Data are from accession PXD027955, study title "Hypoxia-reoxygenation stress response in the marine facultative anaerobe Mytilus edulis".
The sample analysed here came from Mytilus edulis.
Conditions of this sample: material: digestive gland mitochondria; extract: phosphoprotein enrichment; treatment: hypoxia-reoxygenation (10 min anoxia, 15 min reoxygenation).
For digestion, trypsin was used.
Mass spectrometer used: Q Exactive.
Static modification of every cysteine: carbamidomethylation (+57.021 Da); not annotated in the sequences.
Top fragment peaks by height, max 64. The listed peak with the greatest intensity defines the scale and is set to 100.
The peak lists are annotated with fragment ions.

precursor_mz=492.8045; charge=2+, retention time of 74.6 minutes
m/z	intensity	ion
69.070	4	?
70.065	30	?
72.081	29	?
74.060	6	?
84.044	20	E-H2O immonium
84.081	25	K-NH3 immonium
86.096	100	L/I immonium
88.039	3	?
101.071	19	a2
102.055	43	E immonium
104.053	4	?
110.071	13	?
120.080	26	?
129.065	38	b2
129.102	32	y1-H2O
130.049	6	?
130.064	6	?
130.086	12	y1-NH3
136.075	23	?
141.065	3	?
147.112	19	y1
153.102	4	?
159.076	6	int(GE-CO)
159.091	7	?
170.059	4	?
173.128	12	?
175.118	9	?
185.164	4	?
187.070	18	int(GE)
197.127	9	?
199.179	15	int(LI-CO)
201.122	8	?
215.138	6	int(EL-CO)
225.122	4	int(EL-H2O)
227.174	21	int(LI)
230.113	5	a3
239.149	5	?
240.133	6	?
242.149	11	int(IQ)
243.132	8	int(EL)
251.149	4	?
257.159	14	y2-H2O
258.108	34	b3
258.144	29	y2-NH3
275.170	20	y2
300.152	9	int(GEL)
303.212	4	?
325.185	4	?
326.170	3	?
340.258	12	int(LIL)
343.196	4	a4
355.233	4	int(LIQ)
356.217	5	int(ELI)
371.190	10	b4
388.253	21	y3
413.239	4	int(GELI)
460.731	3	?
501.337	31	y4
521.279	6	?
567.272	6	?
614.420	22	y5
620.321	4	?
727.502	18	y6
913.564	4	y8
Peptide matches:
1) AGELILIQK (fairly confident, 90%)
Mods: none; Monoisotopic mass: 983.6015 Da; Precursor mass error: -7.2 ppm; Explained intensity: 72%; From protein: Protein FAM114A2 (MEDL_60450, A0A8S3V165); Residues: 542-550; Observed mass: 983.594 Da; Order not fixed by the main ion series: none